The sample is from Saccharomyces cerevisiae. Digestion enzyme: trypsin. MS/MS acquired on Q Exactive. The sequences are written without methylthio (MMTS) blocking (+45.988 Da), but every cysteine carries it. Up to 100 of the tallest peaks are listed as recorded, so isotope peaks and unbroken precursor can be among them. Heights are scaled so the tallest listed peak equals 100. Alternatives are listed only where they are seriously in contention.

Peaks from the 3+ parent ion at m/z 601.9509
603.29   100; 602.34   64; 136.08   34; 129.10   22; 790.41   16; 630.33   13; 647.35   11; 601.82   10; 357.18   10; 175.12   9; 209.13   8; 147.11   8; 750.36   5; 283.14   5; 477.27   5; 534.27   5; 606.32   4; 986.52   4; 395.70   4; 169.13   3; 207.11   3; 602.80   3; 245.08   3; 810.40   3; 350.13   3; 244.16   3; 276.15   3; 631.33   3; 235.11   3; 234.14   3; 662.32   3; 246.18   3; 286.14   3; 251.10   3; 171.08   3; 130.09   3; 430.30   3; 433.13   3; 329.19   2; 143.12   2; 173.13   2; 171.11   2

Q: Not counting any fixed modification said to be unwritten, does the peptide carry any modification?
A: No modification to report.

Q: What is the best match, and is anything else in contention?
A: KQNYIYEDGSEGSVSK
Estimated probability: 0.99

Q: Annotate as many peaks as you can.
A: 147.11 y1, 234.14 y2, 477.27 y5, 606.32 y6, 750.36 y8, 534.27 b4, 647.35 b5, 810.40 b6, 129.10 y1-H2O, 130.09 y1-NH3, 630.33 b5-NH3, 245.08 internal-ED, 136.08 Y immonium, 631.33 b5-NH3 13C